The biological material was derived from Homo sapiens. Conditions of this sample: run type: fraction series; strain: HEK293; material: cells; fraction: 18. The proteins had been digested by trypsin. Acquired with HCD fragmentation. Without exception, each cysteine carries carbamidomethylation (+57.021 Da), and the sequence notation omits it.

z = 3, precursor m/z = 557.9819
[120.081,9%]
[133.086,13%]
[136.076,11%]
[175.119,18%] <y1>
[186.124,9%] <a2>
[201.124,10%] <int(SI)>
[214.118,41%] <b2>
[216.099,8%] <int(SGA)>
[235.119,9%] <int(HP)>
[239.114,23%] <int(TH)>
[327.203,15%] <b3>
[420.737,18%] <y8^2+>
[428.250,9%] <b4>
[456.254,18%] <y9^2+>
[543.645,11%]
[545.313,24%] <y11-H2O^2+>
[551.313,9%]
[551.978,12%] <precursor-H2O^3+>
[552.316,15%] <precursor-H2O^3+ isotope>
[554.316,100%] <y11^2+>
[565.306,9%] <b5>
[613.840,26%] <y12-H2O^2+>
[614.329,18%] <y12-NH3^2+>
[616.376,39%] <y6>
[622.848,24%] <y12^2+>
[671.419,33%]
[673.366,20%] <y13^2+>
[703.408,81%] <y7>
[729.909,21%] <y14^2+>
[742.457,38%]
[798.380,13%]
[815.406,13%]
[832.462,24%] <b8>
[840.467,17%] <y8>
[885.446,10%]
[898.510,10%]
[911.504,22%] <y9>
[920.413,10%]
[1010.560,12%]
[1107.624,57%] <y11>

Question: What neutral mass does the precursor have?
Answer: Multiplying (m/z − 1.00728) by 3 gives a neutral mass of 1670.924 Da.

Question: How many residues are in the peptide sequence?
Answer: 16 residues long.

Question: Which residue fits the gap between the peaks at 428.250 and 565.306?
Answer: The gap comes to 137.056. The residue that fits is histidine (H), residue mass 137.059.

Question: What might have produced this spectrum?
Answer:
1) (+43.01)-GLLTHPVAHSGASILR 0.99